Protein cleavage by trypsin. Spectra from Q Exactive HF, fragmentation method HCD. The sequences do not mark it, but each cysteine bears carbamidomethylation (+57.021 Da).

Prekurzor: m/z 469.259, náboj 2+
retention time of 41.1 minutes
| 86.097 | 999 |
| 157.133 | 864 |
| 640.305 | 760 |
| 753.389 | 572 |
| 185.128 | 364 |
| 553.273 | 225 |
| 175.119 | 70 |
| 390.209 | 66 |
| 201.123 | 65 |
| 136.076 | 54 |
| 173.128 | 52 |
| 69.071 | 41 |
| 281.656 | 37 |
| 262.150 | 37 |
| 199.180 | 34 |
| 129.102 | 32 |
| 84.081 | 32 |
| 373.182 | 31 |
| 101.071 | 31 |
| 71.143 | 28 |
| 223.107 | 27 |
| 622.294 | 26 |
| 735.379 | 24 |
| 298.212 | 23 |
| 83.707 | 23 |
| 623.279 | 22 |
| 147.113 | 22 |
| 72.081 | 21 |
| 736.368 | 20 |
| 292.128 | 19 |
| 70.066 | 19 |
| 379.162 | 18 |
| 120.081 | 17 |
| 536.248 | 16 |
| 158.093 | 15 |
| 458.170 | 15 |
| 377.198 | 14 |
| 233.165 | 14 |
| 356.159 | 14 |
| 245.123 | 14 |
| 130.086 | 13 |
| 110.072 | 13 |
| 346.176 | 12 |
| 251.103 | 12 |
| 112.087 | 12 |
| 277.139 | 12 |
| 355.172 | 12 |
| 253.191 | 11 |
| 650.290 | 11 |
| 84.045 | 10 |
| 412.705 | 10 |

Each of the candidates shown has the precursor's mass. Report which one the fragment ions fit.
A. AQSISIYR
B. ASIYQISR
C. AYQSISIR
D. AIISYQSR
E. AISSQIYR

D: AIISYQSR. The counts of b and y ions that match are 1 for A, 2 for B, 1 for C, 10 for D and 4 for E.

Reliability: very high, 99%
Fragment annotation: 175.119 -> y1, 262.150 -> y2, 390.209 -> y3, 553.273 -> y4, 277.139 -> y4++, 640.305 -> y5, 753.389 -> y6, 377.198 -> y6++, 185.128 -> b2, 298.212 -> b3, 158.093 -> y1-NH3, 245.123 -> y2-NH3, 373.182 -> y3-NH3, 536.248 -> y4-NH3, 622.294 -> y5-H2O, 623.279 -> y5-NH3, 735.379 -> y6-H2O, 736.368 -> y6-NH3, 157.133 -> a2, 173.128 -> int. IS-CO, 201.123 -> int. IS, 223.107 -> int. SY-CO, 251.103 -> int. SY, 292.128 -> int. YQ, 379.162 -> int. SYQ, 84.045 -> Q-NH3 immonium, 86.097 -> L/I immonium, 101.071 -> Q immonium, 112.087 -> R-NH3 immonium, 136.076 -> Y immonium